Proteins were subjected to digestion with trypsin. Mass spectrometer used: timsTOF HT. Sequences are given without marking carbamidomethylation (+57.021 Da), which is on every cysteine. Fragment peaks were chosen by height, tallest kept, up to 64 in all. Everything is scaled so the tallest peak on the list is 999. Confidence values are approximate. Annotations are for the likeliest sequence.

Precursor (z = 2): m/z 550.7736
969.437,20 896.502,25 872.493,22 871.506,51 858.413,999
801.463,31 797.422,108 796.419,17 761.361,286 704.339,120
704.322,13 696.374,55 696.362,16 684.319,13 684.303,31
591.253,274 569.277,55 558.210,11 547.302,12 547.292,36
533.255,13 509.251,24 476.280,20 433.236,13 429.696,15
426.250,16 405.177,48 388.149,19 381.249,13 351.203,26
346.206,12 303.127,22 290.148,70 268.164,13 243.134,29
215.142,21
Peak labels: y2+ +DR 290.148 | y3+ +D 405.177 | y4+ +W 591.253 | y5+ +I 704.339 | y6+ +G 761.361 | y7+ +P 858.413 | b2+ +LE 243.134 | b6+ 696.374 | y3-NH3+ 388.149 | y8-H2O+ 969.437 | a2+ 215.142 | int PGIWD 569.277 | int PGIWDD 684.303
Peptide call: LEPGIWDDR
Estimated confidence: 0.99
Elemental formula: C49H73N13O16; Calculated monoisotopic mass: 1099.5298 Da; Precursor error: +2.6 ppm; Intensity explained: 79%; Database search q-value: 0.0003; Measured neutral mass: 1099.533 Da; Residues whose order the peaks leave open: L1-E2, D8-R9